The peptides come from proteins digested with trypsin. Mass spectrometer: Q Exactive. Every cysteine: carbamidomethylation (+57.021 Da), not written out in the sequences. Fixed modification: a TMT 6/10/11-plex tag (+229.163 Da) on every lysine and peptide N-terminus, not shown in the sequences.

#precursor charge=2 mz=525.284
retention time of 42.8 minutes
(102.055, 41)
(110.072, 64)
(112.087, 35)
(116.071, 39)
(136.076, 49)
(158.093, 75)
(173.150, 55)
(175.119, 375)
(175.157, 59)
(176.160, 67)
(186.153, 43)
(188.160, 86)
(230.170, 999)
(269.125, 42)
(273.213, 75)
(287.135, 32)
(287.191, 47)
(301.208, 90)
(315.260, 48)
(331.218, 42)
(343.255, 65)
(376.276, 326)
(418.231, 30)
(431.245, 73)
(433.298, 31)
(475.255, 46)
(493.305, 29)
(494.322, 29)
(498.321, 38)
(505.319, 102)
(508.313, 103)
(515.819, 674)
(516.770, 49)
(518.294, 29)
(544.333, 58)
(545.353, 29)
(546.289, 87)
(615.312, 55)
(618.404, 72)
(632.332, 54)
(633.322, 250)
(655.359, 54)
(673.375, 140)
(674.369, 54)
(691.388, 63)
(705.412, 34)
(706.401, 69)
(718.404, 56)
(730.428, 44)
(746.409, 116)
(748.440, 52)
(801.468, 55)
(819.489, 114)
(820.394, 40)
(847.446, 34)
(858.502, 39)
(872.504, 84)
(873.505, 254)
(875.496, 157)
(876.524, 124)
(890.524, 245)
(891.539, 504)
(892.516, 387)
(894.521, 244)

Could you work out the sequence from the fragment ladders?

The precursor m/z of 525.284 at charge 2+ translates to a neutral mass of 1048.553 Da.

Reading the b ions from the N-terminus, with a proton (1.007) as the start:
b1 287.191: +286.184 = G with the terminal +229.16
b2 418.231: +131.040 = M
b3 475.255: +57.024 = G
b4 546.289: +71.034 = A
b5 633.322: +87.033 = S
b6 746.409: +113.087 = L/I
From the final b ion to the full peptide (MH+, water subtracted): 285.14 = a gap consistent with E + R, or V + W

Reading, N- to C-terminus: GMGASL[gap 285.14] (unresolved stretches are given as masses). L = Leu or Ile.

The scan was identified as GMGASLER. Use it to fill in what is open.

ER accounts for the 285.14 gap (calc. 285.144).
The peptide's calculated mass is 1048.554 Da.

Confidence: very strong
Interpreted peaks: immonium E at 102.06, immonium R-NH3 at 112.09, y1-NH3 at 158.09, y1 at 175.12, intact tag at 230.17, y2-NH3 at 287.14, b1 at 287.19, b2 at 418.23, b3 at 475.26, prec-NH3(2+) at 516.77, a4 at 518.29, b4 at 546.29, b5-H2O at 615.31, y6 at 632.33, b5 at 633.32, b6 at 746.41